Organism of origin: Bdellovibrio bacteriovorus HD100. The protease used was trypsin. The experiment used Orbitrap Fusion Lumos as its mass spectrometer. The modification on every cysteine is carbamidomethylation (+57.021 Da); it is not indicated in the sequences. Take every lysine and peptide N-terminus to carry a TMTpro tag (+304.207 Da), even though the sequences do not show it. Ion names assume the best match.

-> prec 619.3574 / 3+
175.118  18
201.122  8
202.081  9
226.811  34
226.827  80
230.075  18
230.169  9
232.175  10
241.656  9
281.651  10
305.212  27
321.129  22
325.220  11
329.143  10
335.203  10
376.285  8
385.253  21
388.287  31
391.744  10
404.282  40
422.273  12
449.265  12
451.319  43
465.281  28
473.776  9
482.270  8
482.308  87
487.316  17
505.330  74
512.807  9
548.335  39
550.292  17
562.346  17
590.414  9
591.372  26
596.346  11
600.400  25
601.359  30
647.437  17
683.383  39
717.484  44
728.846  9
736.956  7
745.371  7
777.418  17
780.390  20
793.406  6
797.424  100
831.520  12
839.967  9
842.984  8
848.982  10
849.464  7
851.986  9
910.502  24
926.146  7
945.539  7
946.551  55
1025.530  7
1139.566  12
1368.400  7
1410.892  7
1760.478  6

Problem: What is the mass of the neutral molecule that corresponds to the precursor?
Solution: A neutral mass of 1855.050 Da follows from (m/z − 1.00728) × 3.

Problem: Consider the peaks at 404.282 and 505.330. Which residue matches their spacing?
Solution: The difference is 101.048, which corresponds to threonine (T), residue mass 101.048.

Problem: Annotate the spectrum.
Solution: 175.118 [y_1], 385.253 [y_3], 482.308 [y_4], 241.656 [y_4 2+], 596.346 [y_5], 683.383 [y_6], 797.424 [y_7], 910.502 [y_8], 1025.530 [y_9], 1139.566 [y_10], 404.282 [b_1], 505.330 [b_2], 717.484 [b_4], 831.520 [b_5], 946.551 [b_6], 465.281 [y_4-NH3], 780.390 [y_7-NH3], 487.316 [b_2-H2O], 600.400 [b_3-H2O], 376.285 [a_1], 590.414 [a_3], 202.081 [internal-NS], 230.075 [internal-ND], 329.143 [internal-VND], 305.212 [intact tag]

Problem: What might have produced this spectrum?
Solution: VTLVNDINSNPPLR
Confidence: very high

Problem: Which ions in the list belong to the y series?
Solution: y1, y3, y4, y5, y6, y7, y8, y9 and y10.

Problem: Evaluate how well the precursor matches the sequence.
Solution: Calculated m/z 619.3569 implies an error of +0.8 ppm.

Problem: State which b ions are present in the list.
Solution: b1, b2, b4, b5 and b6.

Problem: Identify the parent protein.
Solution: Outer membrane protein beta-barrel domain-containing protein (Bd2985, Q6MJ08), residues 51 to 64.